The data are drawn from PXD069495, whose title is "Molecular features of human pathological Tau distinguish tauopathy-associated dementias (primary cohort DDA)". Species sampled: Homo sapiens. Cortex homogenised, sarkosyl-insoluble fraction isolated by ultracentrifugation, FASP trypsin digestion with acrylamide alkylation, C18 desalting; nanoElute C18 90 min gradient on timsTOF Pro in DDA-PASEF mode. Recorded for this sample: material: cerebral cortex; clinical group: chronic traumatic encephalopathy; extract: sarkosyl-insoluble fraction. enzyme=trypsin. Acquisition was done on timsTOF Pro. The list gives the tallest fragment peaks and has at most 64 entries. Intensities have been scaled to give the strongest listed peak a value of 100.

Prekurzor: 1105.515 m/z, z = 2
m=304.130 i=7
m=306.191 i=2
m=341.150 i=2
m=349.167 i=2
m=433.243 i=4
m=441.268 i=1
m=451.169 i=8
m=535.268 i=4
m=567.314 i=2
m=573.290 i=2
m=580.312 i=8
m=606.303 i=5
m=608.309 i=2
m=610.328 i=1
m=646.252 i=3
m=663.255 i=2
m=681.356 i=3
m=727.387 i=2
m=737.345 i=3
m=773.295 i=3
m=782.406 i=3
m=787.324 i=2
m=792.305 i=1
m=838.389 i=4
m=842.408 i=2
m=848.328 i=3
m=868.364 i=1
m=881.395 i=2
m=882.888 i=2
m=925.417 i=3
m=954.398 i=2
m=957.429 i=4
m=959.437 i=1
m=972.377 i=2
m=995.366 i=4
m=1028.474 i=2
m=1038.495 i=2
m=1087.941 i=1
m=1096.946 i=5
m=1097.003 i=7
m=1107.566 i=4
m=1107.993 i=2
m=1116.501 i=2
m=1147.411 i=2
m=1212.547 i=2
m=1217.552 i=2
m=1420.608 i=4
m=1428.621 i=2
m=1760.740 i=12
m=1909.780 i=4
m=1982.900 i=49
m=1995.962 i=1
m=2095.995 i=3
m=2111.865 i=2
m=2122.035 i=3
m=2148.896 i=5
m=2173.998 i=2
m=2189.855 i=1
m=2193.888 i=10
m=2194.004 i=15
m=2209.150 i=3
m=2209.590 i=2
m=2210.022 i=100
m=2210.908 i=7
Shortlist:
* NLPIENTTDC(+71.04)LSTMASVC(+71.04)R (prob. 0.99)
Matched intensity: 56% | Bond coverage: 13 of 18 | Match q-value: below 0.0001 | From protein: CYFIP-related Rac1 interactor B (CYRIB, Q9NUQ9) | Position in protein: 214-232 | Protein's organism: Homo sapiens | Measured neutral mass: 2209.015 Da
Identified fragments: 304.130 int(TMA); 349.167 y2; 535.268 y4; 567.314 b5; 606.303 y5; 681.356 b6; 737.345 y6; 782.406 b7; 838.389 y7; 925.417 y8; 1038.495 y9; 1097.003 p-NH3++; 1212.547 y10; 1428.621 y12; 1982.900 y17; 2095.995 y18; 2210.022 p